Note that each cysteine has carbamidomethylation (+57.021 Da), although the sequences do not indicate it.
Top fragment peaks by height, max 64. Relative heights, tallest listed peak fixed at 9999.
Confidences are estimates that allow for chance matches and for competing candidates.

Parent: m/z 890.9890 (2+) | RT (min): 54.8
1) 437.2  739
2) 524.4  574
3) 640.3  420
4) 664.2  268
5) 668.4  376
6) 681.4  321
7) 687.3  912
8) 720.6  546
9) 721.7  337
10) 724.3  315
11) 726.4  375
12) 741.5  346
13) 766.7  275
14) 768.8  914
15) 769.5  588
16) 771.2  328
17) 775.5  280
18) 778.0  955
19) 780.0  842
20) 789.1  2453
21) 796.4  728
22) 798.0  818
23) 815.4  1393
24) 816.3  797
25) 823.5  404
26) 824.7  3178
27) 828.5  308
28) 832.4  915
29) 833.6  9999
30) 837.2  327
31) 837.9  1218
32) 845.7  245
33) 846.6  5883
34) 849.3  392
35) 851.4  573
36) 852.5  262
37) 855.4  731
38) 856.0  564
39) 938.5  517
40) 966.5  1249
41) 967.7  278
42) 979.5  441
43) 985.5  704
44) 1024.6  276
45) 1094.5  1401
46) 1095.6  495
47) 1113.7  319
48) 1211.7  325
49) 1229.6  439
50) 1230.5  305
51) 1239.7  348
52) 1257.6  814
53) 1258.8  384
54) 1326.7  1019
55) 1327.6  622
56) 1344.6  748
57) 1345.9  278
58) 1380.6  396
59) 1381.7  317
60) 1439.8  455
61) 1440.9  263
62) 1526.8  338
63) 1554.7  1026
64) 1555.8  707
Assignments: 437.2: y4; 687.3: y6 +YS; 815.4: y7 +K; 985.5: y9 +AV; 1113.7: y10 +K; 768.8: y14++; 833.6: y15++ +E; 668.4: b6; 796.4: b7 +K; 966.5: b9 +AV; 1094.5: b10 +K; 1257.6: b11 +Y; 1344.6: b12 +S; 1554.7: b14 +PI; 778.0: b14++; 846.6: b15++ +H; 824.7: y15-H2O++; 849.3: b8-H2O; 1239.7: b11-H2O; 1326.7: b12-H2O; 640.3: a6; 938.5: a9; 1229.6: a11; 816.3: y7 M+1; 1555.8: b14 M+1
Match: DERGPIKAVKYSPIHA (prob. 99%)
Modified residues: none; Calculated mass: 1779.9632 Da; Precursor error: +0.2 ppm; Protein's organism: Schizosaccharomyces pombe

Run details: The sample is from Schizosaccharomyces pombe OY26. Sample details: strain: oy26; material: whole cell lysate; extract: in-gel digest with AspN. Enzyme used for proteolysis: Asp-N. Mass spectrometer: LTQ Orbitrap Elite. Fragmentation method: CID. Fragment masses are of low resolution, good to about 0.5 m/z.